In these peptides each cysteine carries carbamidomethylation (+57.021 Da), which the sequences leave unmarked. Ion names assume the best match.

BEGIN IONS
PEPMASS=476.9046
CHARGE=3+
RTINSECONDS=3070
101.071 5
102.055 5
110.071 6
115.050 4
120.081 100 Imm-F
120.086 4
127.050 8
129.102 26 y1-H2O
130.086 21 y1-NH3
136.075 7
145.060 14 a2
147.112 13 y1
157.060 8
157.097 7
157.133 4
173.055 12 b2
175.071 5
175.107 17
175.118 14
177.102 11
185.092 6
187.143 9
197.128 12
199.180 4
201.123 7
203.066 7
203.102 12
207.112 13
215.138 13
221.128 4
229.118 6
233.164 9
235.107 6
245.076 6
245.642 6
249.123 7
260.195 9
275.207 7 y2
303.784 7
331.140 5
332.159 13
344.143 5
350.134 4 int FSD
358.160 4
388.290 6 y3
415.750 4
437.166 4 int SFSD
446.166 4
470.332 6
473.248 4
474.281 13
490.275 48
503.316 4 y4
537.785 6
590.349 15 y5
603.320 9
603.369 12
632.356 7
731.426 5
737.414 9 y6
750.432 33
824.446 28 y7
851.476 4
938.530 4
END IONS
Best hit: DGDGFISFSDLKK, 0.99
Chemical formula: C64H97N15O22 | Monoisotopic mass: 1427.6933 Da | Error: -0.9 ppm | Cleavages seen: 8 of 12 | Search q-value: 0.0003 | Protein match: Calmodulin-like isoform X1 (LOC116309065, A0A6P8J5S5) | Precursor neutral mass: 1427.692 Da

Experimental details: The sample under study is from Actinia fragacea. Conditions of this sample: extract: SDT buffer protein extract, trypsin digest. The protease here was trypsin. Spectra from Q Exactive HF, fragmentation method HCD.